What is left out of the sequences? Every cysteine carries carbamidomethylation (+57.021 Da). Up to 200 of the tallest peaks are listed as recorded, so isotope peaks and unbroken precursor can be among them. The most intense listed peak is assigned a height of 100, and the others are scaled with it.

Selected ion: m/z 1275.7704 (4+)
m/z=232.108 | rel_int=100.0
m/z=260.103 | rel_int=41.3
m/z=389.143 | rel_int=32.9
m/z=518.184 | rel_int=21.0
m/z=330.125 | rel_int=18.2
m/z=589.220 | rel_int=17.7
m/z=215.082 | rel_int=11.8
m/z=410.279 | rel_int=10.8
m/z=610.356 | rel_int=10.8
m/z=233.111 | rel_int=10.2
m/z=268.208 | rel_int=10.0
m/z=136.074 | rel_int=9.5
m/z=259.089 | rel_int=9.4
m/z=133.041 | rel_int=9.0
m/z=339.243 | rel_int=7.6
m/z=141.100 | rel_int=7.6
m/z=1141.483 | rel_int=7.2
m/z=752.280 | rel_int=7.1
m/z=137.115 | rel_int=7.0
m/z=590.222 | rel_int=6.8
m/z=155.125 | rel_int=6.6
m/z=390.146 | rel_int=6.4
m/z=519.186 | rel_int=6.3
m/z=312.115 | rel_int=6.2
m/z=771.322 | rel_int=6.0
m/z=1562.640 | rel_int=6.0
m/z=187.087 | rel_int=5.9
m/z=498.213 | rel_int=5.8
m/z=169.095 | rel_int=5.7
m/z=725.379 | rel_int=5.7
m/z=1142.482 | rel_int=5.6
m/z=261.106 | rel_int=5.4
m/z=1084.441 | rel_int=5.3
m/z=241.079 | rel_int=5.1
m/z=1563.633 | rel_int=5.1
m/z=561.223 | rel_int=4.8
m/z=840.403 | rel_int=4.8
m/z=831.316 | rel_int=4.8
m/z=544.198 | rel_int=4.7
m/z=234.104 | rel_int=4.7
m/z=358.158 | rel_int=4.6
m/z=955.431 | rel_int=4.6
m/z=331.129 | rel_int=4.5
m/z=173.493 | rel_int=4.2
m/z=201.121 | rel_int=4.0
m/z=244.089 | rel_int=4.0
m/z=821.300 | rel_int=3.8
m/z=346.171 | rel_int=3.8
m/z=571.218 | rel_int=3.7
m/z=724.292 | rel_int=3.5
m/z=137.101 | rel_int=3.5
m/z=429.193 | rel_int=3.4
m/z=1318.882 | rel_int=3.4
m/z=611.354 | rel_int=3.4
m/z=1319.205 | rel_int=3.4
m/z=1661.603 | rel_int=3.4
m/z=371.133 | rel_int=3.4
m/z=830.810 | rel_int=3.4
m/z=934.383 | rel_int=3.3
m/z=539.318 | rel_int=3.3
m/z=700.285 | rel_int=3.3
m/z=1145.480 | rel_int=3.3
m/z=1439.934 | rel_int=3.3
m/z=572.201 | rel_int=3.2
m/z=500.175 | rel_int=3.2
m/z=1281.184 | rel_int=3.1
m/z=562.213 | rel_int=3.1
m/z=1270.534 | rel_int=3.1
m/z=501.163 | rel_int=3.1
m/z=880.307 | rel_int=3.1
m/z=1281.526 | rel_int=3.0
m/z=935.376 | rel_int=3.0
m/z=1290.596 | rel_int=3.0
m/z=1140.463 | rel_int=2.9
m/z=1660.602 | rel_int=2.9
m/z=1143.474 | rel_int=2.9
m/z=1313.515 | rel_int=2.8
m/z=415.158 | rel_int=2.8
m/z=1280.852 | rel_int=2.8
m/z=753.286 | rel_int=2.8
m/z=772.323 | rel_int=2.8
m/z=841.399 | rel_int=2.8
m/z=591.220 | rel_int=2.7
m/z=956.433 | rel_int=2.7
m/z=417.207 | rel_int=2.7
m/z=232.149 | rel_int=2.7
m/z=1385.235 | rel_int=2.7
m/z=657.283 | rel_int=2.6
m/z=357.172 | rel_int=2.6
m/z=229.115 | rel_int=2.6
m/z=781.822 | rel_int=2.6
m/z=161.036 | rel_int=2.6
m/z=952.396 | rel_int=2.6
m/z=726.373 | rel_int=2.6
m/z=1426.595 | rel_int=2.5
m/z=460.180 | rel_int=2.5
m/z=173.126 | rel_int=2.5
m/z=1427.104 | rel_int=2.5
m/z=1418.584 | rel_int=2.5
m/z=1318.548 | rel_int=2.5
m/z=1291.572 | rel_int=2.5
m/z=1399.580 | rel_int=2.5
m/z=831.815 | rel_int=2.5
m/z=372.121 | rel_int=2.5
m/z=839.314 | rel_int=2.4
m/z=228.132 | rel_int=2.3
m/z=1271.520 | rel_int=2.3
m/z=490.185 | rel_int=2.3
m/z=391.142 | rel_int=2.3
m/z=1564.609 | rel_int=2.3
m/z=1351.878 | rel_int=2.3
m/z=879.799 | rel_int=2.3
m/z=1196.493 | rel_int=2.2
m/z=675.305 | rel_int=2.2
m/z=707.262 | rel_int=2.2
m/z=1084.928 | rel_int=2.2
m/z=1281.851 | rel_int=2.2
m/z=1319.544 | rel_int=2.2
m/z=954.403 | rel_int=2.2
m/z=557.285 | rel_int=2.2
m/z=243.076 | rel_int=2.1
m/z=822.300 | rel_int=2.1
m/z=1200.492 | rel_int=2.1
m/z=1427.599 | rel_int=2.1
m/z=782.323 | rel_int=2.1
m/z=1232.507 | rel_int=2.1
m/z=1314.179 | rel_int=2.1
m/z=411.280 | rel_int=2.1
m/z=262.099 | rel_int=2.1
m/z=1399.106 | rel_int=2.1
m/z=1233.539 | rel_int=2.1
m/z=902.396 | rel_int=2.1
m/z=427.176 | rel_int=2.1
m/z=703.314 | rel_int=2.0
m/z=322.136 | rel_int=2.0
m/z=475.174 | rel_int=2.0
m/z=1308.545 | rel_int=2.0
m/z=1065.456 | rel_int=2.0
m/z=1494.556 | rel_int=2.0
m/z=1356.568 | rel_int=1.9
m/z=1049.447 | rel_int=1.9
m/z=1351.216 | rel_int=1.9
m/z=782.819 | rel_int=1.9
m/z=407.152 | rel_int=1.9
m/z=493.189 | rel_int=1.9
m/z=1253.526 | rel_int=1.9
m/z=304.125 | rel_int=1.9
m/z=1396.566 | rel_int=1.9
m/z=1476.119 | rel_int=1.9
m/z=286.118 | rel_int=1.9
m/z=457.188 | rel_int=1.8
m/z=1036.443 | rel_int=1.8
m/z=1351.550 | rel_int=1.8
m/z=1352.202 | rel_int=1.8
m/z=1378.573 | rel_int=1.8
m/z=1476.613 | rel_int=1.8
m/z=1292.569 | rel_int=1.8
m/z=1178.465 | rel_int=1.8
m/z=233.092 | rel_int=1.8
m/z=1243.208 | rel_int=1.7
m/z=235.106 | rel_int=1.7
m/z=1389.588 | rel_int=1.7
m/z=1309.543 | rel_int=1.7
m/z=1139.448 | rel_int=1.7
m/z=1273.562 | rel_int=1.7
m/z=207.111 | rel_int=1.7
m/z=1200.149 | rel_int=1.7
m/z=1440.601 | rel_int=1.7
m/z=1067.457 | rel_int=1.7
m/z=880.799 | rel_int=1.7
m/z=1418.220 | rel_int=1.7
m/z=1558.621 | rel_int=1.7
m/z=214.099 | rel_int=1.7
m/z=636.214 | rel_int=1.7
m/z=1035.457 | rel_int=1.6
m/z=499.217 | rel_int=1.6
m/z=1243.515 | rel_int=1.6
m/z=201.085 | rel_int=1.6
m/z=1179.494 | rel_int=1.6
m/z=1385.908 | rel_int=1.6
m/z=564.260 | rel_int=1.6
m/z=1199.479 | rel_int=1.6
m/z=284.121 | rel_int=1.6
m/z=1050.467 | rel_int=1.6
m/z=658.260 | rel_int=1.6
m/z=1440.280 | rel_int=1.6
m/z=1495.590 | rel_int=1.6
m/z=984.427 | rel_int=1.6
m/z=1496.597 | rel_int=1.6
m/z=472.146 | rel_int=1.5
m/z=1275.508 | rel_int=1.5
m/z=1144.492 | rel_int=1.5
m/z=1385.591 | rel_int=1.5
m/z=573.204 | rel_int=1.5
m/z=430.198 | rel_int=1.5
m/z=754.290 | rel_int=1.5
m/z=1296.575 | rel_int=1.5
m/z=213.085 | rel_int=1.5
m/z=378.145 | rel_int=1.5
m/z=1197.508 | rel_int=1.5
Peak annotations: none made
Top hit: none found
Neutral mass: 5099.052 Da

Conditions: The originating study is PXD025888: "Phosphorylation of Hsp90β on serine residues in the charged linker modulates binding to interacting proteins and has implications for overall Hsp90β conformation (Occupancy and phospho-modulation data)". The sample is from Homo sapiens. The data come from Orbitrap Fusion.